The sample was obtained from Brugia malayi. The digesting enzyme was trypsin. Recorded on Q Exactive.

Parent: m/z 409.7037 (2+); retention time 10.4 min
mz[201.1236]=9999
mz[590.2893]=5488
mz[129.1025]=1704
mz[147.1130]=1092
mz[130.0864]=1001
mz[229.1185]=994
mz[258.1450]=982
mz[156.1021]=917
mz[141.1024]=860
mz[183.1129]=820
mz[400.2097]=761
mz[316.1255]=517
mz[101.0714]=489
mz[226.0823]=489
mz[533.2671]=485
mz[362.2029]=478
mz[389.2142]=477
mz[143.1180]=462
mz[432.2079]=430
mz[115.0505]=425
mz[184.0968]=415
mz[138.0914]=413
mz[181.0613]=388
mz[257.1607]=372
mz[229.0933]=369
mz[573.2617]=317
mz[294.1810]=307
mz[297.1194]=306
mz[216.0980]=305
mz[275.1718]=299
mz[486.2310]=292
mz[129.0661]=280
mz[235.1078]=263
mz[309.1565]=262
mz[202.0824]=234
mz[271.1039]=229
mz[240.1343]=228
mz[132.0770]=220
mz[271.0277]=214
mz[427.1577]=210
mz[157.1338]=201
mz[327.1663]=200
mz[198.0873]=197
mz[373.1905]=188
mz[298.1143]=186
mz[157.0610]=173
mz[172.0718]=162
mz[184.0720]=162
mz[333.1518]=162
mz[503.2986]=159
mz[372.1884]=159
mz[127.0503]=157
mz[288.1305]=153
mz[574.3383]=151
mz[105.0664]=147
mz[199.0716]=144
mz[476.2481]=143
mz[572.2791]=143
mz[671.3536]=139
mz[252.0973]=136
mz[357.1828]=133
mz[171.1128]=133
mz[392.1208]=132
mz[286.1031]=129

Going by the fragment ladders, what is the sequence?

A neutral mass of 817.393 Da follows from the precursor at m/z 409.7037 with charge 2+.

y series, C-terminal residue first, counted from water plus a proton (19.018):
y1 147.1130: +128.0952 = K
y2 275.1718: +128.0588 = Q
y3 362.2029: +87.0311 = S
y4 476.2481: +114.0452 = N
y5 533.2671: +57.0190 = G
y6 590.2893: +57.0222 = G
From the final y ion to the full peptide (MH+): 228.11 = a gap that fits D + L/I, or E + V, or M + P (order open)

These singly charged ions give only part of the sequence: (228.11 Da)GGNSQK.

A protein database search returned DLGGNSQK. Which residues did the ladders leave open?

228.11: DL, 228.111 by calculation
The peptide's calculated mass is 817.393 Da.

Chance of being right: 99%
What each peak is: 201.1236 = a2; 590.2893 = y6; 129.1025 = y1-H2O; 147.1130 = y1; 130.0864 = y1-NH3; 229.1185 = b2; 258.1450 = a3; 316.1255 = int GGNS; 101.0714 = Q immonium; 533.2671 = y5; 362.2029 = y3; 143.1180 = int LG-CO; 115.0505 = int GG; 257.1607 = y2-H2O; 229.0933 = int GGN; 573.2617 = y6-NH3; 216.0980 = int SQ; 275.1718 = y2; 202.0824 = int NS; 198.0873 = int SQ-H2O; 172.0718 = int GN; 184.0720 = int NS-H2O; 476.2481 = y4; 572.2791 = y6-H2O; 171.1128 = int LG